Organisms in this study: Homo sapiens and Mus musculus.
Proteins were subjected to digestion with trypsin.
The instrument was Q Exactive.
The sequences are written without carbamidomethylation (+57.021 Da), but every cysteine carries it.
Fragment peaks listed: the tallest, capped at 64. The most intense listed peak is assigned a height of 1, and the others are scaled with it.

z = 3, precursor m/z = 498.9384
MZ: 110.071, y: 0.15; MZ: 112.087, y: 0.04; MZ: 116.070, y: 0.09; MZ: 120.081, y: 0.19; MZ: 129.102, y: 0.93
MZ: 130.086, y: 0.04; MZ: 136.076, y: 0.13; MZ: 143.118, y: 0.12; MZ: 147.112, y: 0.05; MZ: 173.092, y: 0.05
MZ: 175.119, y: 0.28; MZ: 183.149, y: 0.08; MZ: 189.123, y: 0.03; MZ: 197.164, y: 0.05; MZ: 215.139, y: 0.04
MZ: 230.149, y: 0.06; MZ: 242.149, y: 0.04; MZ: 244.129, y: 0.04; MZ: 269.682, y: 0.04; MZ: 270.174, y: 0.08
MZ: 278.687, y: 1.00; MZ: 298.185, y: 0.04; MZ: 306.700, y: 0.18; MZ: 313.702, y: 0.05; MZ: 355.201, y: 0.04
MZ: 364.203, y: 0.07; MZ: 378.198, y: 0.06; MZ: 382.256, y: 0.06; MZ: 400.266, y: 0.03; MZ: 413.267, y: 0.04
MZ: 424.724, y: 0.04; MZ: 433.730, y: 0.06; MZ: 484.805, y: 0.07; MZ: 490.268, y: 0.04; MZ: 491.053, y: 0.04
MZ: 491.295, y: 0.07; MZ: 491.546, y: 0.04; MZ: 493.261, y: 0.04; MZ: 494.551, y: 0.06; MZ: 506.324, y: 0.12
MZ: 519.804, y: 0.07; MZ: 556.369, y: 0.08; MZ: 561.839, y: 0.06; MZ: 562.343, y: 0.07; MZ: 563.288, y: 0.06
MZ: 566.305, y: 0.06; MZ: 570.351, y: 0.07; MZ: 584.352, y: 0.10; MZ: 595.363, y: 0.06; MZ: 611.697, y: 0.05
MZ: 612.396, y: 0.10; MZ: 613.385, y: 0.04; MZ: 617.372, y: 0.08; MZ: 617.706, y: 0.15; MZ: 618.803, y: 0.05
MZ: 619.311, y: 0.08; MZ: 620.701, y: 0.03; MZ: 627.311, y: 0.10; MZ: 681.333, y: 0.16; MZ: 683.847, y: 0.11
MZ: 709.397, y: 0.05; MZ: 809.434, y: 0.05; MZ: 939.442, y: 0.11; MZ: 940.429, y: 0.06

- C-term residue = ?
  Residue: arginine (R).

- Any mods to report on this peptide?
  No, there is none to report.

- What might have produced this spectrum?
  #1 KLQFFCDPRKR (confidence 0.99)

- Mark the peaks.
  112.087 immonium R-NH3
120.081 immonium F
175.119 y1
270.174 y4-NH3++
278.687 y4++
382.256 internal PRK
493.261 prec-NH3+++
556.369 y4
563.288 y8++
618.803 y9-NH3++
627.311 y9++
683.847 y10++
939.442 b7

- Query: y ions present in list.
  y1, y4, y8, y9 and y10.